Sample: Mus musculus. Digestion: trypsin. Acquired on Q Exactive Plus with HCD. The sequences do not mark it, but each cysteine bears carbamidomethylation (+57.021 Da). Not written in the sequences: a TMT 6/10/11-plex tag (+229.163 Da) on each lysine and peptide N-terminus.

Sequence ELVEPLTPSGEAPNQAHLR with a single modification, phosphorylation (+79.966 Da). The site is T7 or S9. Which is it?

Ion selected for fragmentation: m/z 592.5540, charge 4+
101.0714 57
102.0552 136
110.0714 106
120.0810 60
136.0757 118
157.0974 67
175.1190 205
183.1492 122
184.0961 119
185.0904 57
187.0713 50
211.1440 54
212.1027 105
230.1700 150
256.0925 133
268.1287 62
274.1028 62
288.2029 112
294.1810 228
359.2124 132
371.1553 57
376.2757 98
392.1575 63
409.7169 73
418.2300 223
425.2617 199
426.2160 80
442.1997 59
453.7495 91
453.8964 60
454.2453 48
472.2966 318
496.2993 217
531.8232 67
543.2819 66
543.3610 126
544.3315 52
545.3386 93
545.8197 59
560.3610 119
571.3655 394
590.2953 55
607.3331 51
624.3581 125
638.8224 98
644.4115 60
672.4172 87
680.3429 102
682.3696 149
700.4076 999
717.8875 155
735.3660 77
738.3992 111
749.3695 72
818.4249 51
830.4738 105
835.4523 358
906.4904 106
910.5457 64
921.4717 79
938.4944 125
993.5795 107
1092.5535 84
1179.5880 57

Take y12+++ at 426.2160, y12++ at 638.8224 and y11 at 1179.5880: this evidence fits T7 and not S9. Localized to T7: ELVEPLT[Phospho]PSGEAPNQAHLR.

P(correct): 0.99
Ions assigned: 175.1190 = y1, 288.2029 = y2, 425.2617 = y3, 496.2993 = y4, 624.3581 = y5, 738.3992 = y6, 835.4523 = y7, 418.2300 = y7++, 906.4904 = y8, 453.7495 = y8++, 1092.5535 = y10, 1179.5880 = y11, 590.2953 = y11++, 638.8224 = y12++, 426.2160 = y12+++, 359.2124 = b1, 472.2966 = b2, 571.3655 = b3, 700.4076 = b4, 910.5457 = b6, 607.3331 = y5-NH3, 818.4249 = y7-NH3, 409.7169 = y7-NH3++, 680.3429 = y13-H3PO4++, 993.5795 = b7-H3PO4, 672.4172 = a4, 157.0974 = internal-PS-CO, 183.1492 = internal-PL-CO, 185.0904 = internal-PS, 187.0713 = internal-GE, 211.1440 = internal-PL, 212.1027 = internal-PN, 256.0925 = internal-SGE-H2O, 274.1028 = internal-SGE, 371.1553 = internal-PSGE, 392.1575 = internal-PLT[Phospho], 101.0714 = Imm-Q, 102.0552 = Imm-E, 110.0714 = Imm-H, 230.1700 = whole tag